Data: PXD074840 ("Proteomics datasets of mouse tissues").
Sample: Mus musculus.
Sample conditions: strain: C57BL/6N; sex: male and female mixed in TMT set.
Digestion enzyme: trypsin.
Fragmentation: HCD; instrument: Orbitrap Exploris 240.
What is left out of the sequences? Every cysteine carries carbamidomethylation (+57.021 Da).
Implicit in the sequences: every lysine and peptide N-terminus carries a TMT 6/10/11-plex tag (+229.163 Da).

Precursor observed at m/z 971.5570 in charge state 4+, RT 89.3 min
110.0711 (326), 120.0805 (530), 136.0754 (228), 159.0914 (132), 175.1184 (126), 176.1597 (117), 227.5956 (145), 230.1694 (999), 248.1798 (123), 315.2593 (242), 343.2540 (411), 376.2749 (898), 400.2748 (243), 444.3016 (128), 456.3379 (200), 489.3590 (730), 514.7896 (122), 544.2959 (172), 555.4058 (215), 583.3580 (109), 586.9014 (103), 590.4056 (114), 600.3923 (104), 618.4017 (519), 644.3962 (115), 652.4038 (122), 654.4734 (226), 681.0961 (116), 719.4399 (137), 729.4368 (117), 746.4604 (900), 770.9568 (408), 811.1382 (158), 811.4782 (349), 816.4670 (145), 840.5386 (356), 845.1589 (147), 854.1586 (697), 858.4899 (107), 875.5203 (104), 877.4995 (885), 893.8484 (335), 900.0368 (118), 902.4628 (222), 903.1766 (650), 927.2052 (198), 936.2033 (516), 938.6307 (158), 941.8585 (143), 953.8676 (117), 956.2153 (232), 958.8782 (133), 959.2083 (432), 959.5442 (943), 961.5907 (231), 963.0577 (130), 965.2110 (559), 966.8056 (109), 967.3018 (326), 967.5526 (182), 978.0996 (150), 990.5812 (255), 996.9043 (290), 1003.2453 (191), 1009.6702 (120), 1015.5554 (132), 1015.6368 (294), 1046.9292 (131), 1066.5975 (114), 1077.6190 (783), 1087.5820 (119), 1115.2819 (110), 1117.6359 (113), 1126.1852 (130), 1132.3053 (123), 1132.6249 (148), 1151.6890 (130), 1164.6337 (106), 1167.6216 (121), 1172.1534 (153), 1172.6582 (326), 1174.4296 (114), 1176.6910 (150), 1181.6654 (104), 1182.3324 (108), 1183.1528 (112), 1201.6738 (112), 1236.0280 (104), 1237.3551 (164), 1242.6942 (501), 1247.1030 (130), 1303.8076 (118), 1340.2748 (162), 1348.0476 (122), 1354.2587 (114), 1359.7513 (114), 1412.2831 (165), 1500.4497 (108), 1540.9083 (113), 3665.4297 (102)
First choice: ILVVADNNKDGKISFEEFVSLMQELK
Estimated confidence: 99%
Competing matches: -
PTMs: only the fixed ones | Formula: C165[13C]16H296N36[15N]4O50S | Monoisotopic mass: 3882.1988 Da | Precursor error: +0.0 ppm | Cleavages seen: 18 of 25 | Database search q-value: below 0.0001 | Protein: Plastin-1 (Pls1, Q3V0K9) | Location: 59-84 | Taxon: Mus musculus | Observed mass: 3882.199 Da | Order taken from the database: A5-D6, N7-D10, G11-K12, I13-F15
Identified fragments: {"230.1694": "tag ion", "746.4604": "y4", "376.2749": "y1", "877.4995": "y5", "1077.6190": "y7", "489.3590": "y2", "854.1586": "b17+++", "903.1766": "b18+++", "965.2110": "b20+++", "120.0805": "immonium F", "618.4017": "y3", "936.2033": "b19+++", "343.2540": "b1", "770.9568": "b10++", "840.5386": "b6", "811.4782": "b16+++ iso1", "967.3018": "parent-NH3++++", "1172.6582": "y16++ iso1", "990.5812": "y6", "315.2593": "a1", "654.4734": "b4", "555.4058": "b3", "456.3379": "b2", "967.5526": "parent-NH3++++ iso1", "811.1382": "b16+++", "1172.1534": "y16++", "1176.6910": "y8", "978.0996": "b12++", "1151.6890": "b15++", "652.4038": "b12+++", "729.4368": "y4-NH3", "1354.2587": "b18++", "1540.9083": "b10", "600.3923": "y3-H2O"}
Probable second peptide in the scan: GLPFQANAQDIINFFAPLKPVR, 3+, precursor 972.23. Ions: y1 175.1184, b2 400.2748, b4 644.3962, y6 938.6307, y7 1009.6702, y9 1303.8076